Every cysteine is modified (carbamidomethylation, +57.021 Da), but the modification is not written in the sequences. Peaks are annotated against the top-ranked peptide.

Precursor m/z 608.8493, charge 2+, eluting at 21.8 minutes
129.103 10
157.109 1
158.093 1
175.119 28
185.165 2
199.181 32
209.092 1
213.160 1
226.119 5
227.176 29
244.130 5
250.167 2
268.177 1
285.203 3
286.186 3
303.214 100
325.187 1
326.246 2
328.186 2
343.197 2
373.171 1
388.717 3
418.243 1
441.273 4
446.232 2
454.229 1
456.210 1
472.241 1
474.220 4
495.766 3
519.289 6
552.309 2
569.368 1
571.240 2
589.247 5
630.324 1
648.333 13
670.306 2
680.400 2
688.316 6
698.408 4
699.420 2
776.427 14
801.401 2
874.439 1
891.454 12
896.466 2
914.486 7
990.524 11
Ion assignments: 175.119 y1 +R, 303.214 y2 +K, 418.243 y3 +D, 519.289 y4 +T, 648.333 y5 +E, 776.427 y6 +K, 388.717 y6++, 891.454 y7 +D, 446.232 y7++, 990.524 y8 +V, 495.766 y8++, 552.309 y9++ +L, 227.176 b2 +LL, 326.246 b3 +V, 441.273 b4 +D, 569.368 b5 +K, 698.408 b6 +E, 914.486 b8 +TD, 157.109 y1-H2O, 158.093 y1-NH3, 285.203 y2-H2O, 286.186 y2-NH3, 630.324 y5-H2O, 680.400 b6-H2O, 199.181 a2, 185.165 LV-CO internal, 213.160 LV internal, 244.130 DK internal, 328.186 LVD internal, 343.197 VDK internal, 373.171 DKE internal, 472.241 VDKE internal, 474.220 DKET internal
Rank 1: LLVDKETDKR
ID confidence: near certain, 99%
Other candidates: -
PTMs: none
Elemental formula: C52H93N15O18
Monoisotopic mass: 1215.6823 Da
Mass error: +1.4 ppm
Residues whose order the peaks leave open: none

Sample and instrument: The sample material stems from Homo sapiens. Fragmentation technique: HCD.